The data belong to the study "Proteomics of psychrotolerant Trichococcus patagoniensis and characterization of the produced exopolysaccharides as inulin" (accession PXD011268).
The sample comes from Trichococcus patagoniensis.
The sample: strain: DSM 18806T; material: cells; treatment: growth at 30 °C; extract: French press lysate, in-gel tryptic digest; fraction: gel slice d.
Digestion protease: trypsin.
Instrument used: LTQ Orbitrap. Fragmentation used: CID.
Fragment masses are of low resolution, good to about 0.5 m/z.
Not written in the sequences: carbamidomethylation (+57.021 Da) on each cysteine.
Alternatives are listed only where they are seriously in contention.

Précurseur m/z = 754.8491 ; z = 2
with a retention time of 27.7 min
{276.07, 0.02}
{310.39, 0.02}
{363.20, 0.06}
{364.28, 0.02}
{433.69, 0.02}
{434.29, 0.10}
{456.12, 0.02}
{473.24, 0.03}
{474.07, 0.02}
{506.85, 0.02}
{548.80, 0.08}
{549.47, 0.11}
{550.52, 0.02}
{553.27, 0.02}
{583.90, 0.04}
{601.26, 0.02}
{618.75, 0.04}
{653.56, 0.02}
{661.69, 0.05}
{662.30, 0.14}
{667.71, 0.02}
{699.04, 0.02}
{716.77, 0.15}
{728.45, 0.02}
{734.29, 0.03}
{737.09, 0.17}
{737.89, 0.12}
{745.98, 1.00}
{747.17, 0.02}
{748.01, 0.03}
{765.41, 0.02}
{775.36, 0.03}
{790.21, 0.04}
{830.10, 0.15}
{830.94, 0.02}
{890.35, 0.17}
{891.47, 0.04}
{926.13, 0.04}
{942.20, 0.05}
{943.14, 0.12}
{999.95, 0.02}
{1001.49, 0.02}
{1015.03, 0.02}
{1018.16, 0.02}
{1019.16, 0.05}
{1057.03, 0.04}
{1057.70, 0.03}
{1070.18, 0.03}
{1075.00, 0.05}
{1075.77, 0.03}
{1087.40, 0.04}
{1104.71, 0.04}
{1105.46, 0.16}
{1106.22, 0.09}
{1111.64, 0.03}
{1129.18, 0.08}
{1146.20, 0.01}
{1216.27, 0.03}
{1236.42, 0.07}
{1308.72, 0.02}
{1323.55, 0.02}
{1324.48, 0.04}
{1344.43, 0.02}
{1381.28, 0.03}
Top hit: QGSMSQDLLDASEK
Match confidence: firm
Chemical formula: C60H101N17O26S; Calculated mass: 1507.6824 Da; Error: +0.8 ppm; Bonds covered: 10 of 13; Protein match: Glutamate synthase (NADH) large subunit (C8U37_10539, A0A2T5IMV9); Neutral mass: 1507.684 Da
Explained peaks:
{276.07, 0.02} y2
{310.39, 0.02} none
{363.20, 0.06} y3
{364.28, 0.02} none
{433.69, 0.02} none
{434.29, 0.10} y4
{456.12, 0.02} none
{473.24, 0.03} b5-H2O
{474.07, 0.02} none
{506.85, 0.02} none
{548.80, 0.08} none
{549.47, 0.11} y5
{550.52, 0.02} y5 isotope
{553.27, 0.02} none
{583.90, 0.04} none
{601.26, 0.02} b6-H2O
{618.75, 0.04} y11++
{653.56, 0.02} none
{661.69, 0.05} none
{662.30, 0.14} y6
{667.71, 0.02} none
{699.04, 0.02} none
{716.77, 0.15} none
{728.45, 0.02} none
{734.29, 0.03} b7
{737.09, 0.17} none
{737.89, 0.12} none
{745.98, 1.00} precursor-H2O++
{747.17, 0.02} none
{748.01, 0.03} none
{765.41, 0.02} none
{775.36, 0.03} y7
{790.21, 0.04} none
{830.10, 0.15} b8-NH3
{830.94, 0.02} b8-NH3 isotope
{890.35, 0.17} y8
{891.47, 0.04} y8 isotope
{926.13, 0.04} none
{942.20, 0.05} none
{943.14, 0.12} none
{999.95, 0.02} none
{1001.49, 0.02} y9-NH3
{1015.03, 0.02} none
{1018.16, 0.02} none
{1019.16, 0.05} none
{1057.03, 0.04} none
{1057.70, 0.03} none
{1070.18, 0.03} none
{1075.00, 0.05} none
{1075.77, 0.03} none
{1087.40, 0.04} y10-H2O
{1104.71, 0.04} none
{1105.46, 0.16} y10
{1106.22, 0.09} none
{1111.64, 0.03} none
{1129.18, 0.08} none
{1146.20, 0.01} none
{1216.27, 0.03} none
{1236.42, 0.07} y11
{1308.72, 0.02} none
{1323.55, 0.02} y12
{1324.48, 0.04} none
{1344.43, 0.02} b13-H2O
{1381.28, 0.03} none